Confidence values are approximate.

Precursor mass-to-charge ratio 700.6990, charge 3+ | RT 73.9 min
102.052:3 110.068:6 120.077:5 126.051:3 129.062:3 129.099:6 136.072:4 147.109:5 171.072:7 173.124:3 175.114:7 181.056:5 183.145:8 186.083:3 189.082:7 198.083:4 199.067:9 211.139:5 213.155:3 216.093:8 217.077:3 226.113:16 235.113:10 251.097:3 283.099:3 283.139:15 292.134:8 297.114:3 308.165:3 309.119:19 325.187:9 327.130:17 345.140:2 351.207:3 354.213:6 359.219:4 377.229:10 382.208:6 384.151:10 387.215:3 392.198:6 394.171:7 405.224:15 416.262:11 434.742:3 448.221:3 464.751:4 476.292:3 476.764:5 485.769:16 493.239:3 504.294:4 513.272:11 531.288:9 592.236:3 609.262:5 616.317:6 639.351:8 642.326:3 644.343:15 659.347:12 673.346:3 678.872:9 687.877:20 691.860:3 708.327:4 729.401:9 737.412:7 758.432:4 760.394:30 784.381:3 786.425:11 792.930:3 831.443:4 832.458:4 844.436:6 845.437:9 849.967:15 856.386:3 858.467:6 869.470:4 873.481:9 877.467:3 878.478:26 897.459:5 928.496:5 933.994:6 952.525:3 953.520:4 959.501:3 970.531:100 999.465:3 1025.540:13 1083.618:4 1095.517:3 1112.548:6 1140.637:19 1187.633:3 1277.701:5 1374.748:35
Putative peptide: ESQGPQVPHGIPLTQDQIR (confident, 99%)
PTMs: none
Monoisotopic mass: 2099.0760 Da
Precursor mass error: -0.4 ppm
Share of listed intensity explained: 56%
Bond coverage: 13 of 18
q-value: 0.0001
From protein: Ribosomal RNA small subunit methyltransferase H (rsmH, Q9KPF9)
Position in protein: 260-278
Organism: Vibrio cholerae
Ion assignments: {"283.14": "int QGP", "325.19": "int PQV", "327.13": "b3-H2O", "345.14": "b3", "382.21": "int GPQV", "384.15": "b4-H2O", "405.22": "int PHGI", "416.26": "y3", "476.76": "y8-H2O 2+", "485.77": "y8 2+", "531.29": "y4", "609.26": "b6-H2O", "616.32": "int PQVPHG", "639.35": "y11 2+", "642.33": "y5-NH3", "659.35": "y5", "678.87": "y12-H2O 2+", "687.88": "y12 2+", "708.33": "b7-H2O", "737.41": "y13 2+", "760.39": "y6", "792.93": "y14-NH3 2+", "849.97": "y15 2+", "869.47": "y16-H2O 2+", "873.48": "y7", "878.48": "y16 2+", "933.99": "y17-NH3 2+", "952.53": "y8-H2O", "970.53": "y8", "999.47": "b10-H2O", "1083.62": "y9", "1112.55": "b11-H2O", "1140.64": "y10", "1277.70": "y11", "1374.75": "y12"}

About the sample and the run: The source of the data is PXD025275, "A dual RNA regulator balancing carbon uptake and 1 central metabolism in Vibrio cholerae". The sample under study is from Vibrio cholerae O1 biovar El Tor str. N16961. Experimental condition: material: cell lysate immunoprecipitate; genotype: wild type with empty vector control; treatment: anti-FLAG pull-down; medium: LB; time: mid-log phase. The digest was prepared with trypsin. Spectra were acquired by HCD fragmentation; the instrument was Q Exactive Plus.